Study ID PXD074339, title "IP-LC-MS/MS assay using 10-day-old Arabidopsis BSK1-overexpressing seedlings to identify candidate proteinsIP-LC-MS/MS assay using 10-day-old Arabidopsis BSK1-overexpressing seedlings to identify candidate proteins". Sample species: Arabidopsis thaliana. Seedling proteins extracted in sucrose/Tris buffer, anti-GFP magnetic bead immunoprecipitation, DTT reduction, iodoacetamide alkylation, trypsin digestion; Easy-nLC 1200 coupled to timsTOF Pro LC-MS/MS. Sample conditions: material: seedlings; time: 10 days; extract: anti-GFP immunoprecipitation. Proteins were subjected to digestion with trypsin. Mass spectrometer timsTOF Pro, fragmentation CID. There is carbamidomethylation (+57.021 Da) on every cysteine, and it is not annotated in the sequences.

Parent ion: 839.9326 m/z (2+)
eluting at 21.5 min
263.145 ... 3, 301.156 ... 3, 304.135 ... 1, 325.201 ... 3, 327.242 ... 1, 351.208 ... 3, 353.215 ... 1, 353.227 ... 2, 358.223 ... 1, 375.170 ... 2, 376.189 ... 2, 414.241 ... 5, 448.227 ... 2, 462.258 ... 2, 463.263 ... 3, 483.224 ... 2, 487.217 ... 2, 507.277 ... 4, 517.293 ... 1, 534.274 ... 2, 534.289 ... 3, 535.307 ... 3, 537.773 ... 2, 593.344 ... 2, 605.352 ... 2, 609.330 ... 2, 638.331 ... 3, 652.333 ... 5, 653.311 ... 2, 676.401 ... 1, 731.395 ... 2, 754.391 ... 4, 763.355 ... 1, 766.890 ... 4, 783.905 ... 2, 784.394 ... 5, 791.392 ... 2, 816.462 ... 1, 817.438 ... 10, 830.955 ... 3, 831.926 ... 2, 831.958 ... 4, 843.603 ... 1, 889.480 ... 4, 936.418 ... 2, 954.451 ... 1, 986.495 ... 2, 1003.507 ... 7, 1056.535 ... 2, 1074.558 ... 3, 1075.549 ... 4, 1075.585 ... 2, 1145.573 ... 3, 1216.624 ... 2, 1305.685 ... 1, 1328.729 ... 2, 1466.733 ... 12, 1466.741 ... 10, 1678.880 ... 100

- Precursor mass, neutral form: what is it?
  Result 1677.851 Da; calc: (m/z − 1.00728) × 2.

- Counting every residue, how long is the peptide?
  Peptide length = 16 residues.

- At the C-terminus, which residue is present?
  Residue: lysine (K).

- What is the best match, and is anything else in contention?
  LVYSAAAN[+0.9840]ASHNKGFK
Reliability: good
Alternative assignments: nothing close

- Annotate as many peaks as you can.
  351.208 y3, 358.223 b3-H2O, 463.263 b4, 534.289 b5, 537.773 y10^2+, 593.344 y5, 652.333 y13^2+, 766.890 b15^2+, 791.392 b8, 817.438 y7, 986.495 y9-NH3, 1003.507 y9, 1056.535 y10-H2O, 1074.558 y10, 1145.573 y11, 1216.624 y12, 1466.733 y14, 1678.880 prec

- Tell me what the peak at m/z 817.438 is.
  The annotation at m/z 817.438 is y7, which stands for the last 7 residues (SHNKGFK), charge 1+.

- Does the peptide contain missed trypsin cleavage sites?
  1, located after K13.

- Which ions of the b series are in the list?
  b4, b5, b8 and b15.